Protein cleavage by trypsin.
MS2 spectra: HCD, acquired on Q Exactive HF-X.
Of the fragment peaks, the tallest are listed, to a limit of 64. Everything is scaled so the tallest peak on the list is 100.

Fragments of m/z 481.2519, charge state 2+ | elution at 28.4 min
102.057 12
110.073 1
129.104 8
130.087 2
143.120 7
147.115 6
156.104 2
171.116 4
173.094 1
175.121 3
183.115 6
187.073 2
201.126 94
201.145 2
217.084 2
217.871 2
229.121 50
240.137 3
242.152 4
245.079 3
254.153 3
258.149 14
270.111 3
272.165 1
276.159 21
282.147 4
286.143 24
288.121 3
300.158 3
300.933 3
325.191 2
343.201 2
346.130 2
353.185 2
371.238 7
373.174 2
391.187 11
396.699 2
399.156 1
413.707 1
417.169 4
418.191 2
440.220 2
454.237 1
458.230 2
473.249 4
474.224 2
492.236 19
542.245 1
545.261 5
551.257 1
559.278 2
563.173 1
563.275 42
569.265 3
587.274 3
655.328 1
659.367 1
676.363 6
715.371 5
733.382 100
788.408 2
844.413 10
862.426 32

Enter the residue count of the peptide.
The peptide has 9 residues.

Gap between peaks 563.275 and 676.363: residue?
A gap of 113.088 fits leucine or isoleucine (L/I), residue mass 113.084.

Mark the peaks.
y1 +K: 147.115
y2 +E: 276.159
y3 +D: 391.187
y4 +T: 492.236
y5 +A: 563.275
y6 +I: 676.363
y7 +G: 733.382
y8 +E: 862.426
b2 +VE: 229.121
b3 +G: 286.143
y1-H2O: 129.104
y1-NH3: 130.087
y3-H2O: 373.174
y4-H2O: 474.224
y5-H2O: 545.261
y7-H2O: 715.371
y8-H2O: 844.413
a2: 201.126
a3: 258.149
internal GI-CO: 143.120
internal GI: 171.116
internal AT: 173.094
internal EG: 187.073
internal TD: 217.084
internal GIA: 242.152
internal DE: 245.079
internal ATD-H2O: 270.111
internal EGI-H2O: 282.147
internal ATD: 288.121
internal EGI: 300.158
internal GIAT: 343.201
internal TDE: 346.130
internal ATDE: 417.169
E immonium: 102.057

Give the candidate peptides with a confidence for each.
VEGIATDEK
Reliability: 99%
Also possible: -

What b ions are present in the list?
b2 and b3.

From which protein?
Pseudouridine synthase (KII88_07675, A0AB35G0T3, Leuconostoc gelidum), residues 141 to 149; it is shared, with other genes numbering 1.

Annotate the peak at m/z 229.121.
At m/z 229.121 the ion is b2, which denotes the first 2 residues (VE), charge 1+.